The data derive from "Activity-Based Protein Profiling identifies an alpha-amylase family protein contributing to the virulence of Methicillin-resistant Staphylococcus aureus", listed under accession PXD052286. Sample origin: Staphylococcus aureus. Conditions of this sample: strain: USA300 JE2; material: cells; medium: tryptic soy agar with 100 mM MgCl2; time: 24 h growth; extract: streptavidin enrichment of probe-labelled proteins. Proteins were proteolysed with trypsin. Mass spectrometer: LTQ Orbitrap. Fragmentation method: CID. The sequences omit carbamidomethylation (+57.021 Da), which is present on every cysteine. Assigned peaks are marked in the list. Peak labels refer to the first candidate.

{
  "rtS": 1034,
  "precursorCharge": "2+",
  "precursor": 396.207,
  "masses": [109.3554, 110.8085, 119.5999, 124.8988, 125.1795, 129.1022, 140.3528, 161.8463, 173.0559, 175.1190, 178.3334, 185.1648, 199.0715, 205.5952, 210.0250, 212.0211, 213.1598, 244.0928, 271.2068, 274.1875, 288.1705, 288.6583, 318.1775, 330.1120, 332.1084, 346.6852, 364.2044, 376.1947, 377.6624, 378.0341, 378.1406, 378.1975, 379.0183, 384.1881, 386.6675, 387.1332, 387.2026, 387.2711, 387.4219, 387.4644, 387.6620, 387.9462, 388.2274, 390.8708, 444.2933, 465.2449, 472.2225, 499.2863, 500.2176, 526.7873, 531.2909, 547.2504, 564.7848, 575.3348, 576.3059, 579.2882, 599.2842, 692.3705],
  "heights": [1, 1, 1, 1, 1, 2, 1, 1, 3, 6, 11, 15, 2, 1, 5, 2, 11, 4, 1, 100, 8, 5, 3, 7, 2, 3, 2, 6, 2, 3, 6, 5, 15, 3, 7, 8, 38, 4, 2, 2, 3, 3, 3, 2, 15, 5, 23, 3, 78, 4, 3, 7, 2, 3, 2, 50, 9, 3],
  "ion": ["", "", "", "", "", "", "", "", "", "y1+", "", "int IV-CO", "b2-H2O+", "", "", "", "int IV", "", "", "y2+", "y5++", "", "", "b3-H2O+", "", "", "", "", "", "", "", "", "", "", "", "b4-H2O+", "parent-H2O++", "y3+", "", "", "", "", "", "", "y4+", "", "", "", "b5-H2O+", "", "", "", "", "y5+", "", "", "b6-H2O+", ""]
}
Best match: ESMGIVR, 0.98
Modifications: none; Formula: C32H58N10O11S; Explained intensity: 58%; Bonds covered: 5 of 6; Order not shown by the fragments: E1-S2